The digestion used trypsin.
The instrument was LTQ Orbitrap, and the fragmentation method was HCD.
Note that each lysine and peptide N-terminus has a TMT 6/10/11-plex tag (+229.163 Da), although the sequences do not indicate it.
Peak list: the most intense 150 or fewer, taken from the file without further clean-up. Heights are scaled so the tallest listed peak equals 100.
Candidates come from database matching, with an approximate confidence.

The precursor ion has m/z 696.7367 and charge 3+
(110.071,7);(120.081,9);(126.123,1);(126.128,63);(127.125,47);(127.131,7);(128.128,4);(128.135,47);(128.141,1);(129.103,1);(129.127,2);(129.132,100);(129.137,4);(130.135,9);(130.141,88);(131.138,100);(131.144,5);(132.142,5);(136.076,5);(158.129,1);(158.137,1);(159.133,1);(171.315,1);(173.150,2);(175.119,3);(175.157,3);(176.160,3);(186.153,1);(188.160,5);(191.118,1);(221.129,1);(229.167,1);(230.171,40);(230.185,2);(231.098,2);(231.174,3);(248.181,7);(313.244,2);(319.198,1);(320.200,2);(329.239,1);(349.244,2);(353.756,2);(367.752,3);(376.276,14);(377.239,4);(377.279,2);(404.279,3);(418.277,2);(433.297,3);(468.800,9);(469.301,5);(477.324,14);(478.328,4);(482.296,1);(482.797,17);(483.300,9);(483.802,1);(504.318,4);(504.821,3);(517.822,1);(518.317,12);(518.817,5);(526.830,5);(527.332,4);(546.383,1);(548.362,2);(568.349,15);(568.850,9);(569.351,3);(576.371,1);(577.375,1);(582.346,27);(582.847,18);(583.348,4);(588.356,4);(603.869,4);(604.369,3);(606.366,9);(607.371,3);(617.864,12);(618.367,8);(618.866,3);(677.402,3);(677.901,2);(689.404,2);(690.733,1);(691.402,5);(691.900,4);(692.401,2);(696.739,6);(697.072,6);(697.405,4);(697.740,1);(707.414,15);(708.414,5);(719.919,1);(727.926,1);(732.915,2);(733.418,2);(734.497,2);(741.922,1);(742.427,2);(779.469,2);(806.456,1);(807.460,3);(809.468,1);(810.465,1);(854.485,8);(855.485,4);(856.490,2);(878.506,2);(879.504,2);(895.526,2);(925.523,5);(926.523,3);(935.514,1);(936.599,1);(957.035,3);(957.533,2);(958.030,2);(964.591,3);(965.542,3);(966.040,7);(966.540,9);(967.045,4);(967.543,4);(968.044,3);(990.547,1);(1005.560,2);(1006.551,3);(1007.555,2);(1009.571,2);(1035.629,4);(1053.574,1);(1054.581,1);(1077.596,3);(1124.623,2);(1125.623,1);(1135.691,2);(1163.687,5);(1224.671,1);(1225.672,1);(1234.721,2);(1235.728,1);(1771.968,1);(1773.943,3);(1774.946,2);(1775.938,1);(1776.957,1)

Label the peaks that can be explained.
376.276,y1 +K
477.324,y2 +T
606.366,y3 +E
707.414,y4 +T
854.485,y5 +F
925.523,y6 +A
1053.574,y7 +Q
1124.623,y8 +A
377.239,b1 +F
734.497,b2 +K
367.752,b2^2
418.277,b3^2 +T
964.591,b4 +E
482.797,b4^2
1035.629,b5 +A
518.317,b5^2
1163.687,b6 +Q
582.346,b6^2
1234.721,b7 +A
617.864,b7^2
691.402,b8^2 +F
741.922,b9^2 +T
588.356,y3-H2O
689.404,y4-H2O
732.915,b9-H2O^2
349.244,a1
936.599,a4
1135.691,a6
690.733,parent-H2O^3
696.739,parent^3
231.098,internal TE
120.081,Imm-F
230.171,whole tag
126.123,tag reporter
126.128,tag reporter
127.125,tag reporter
127.131,tag reporter
128.128,tag reporter
128.135,tag reporter
128.141,tag reporter
129.127,tag reporter
129.132,tag reporter
129.137,tag reporter
130.135,tag reporter
130.141,tag reporter
131.138,tag reporter
131.144,tag reporter
132.142,tag reporter+i
231.174,whole tag+i
377.279,y1+i
478.328,y2+i
483.300,b4^2+i
483.802,b4^2+2i
518.817,b5^2+i
582.847,b6^2+i
583.348,b6^2+2i
607.371,y3+i
618.367,b7^2+i
618.866,b7^2+2i
691.900,b8^2+i
692.401,b8^2+2i
697.072,parent^3+i
697.405,parent^3+2i
697.740,parent^3+3i
708.414,y4+i
733.418,b9-H2O^2+i
742.427,b9^2+i
855.485,y5+i
856.490,y5+2i
926.523,y6+i
1054.581,y7+i
1125.623,y8+i
1235.728,b7+i

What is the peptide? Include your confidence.
FKTEAQAFTETK (0.99)

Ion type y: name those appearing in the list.
y1, y2, y3, y4, y5, y6, y7 and y8.